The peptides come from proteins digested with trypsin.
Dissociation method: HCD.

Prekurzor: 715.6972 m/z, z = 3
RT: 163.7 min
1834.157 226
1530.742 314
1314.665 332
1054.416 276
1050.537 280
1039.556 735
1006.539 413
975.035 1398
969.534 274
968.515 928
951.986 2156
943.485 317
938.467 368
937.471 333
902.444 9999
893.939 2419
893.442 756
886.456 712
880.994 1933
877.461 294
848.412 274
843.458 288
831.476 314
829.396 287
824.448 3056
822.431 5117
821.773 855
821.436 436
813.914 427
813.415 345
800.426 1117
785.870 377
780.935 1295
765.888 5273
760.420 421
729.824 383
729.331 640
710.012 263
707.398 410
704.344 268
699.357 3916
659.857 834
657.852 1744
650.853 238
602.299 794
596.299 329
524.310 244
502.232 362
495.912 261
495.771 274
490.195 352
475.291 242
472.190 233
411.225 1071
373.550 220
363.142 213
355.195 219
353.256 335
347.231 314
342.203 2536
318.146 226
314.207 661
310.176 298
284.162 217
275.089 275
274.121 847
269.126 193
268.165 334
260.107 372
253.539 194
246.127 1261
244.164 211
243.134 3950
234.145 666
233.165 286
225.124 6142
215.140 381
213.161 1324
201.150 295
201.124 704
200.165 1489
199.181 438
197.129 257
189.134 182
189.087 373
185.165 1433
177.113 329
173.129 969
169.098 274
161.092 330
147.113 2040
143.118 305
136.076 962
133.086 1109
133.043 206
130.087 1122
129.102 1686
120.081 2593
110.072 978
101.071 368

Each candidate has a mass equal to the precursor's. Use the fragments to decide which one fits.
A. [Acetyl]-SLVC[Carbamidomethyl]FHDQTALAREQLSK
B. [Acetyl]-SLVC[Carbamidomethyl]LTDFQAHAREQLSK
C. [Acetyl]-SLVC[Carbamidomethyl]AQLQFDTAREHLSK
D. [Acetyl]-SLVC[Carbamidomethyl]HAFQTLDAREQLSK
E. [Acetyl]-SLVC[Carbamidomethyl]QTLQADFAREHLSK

Best fit: B
Matched b and y fragment ions: 12 for A, 18 for B, 10 for C, 12 for D and 9 for E.

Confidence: 99%
Ions assigned: 902.444 = y(15)(2+) | 225.124 = b(2)-H2O | 765.888 = y(13)(2+) | 822.431 = y(14)(2+) | 243.134 = b(2) | 120.081 = F immonium | 342.203 = b(3) | 893.939 = y(15)-NH3(2+) | 951.986 = y(16)(2+) | 147.113 = y(1) | 657.852 = y(11)(2+) | 129.102 = y(1)-H2O | 185.165 = internal-LV-CO | 213.161 = internal-LV | 246.127 = internal-C[Carbamidomethyl]L-CO | 130.087 = y(1)-NH3 | 110.072 = H immonium | 173.129 = internal-LS-CO | 968.515 = y(8) | 274.121 = internal-C[Carbamidomethyl]L | 893.442 = y(15)-H2O(2+) | 1039.556 = y(9) | 201.124 = internal-LS | 234.145 = y(2) | 314.207 = a(3) | 813.914 = y(14)-NH3(2+) | 760.420 = y(6) | 215.140 = a(2) | 260.107 = internal-VC[Carbamidomethyl] | 101.071 = Q immonium | 502.232 = b(4) | 490.195 = internal-C[Carbamidomethyl]LTD | 813.415 = y(14)-H2O(2+) | 1314.665 = y(11) | 831.476 = y(7) | 1530.742 = y(13) | 347.231 = y(3) | 710.012 = parent-NH3(3+) | 475.291 = y(4) | 133.043 = C(cam) immonium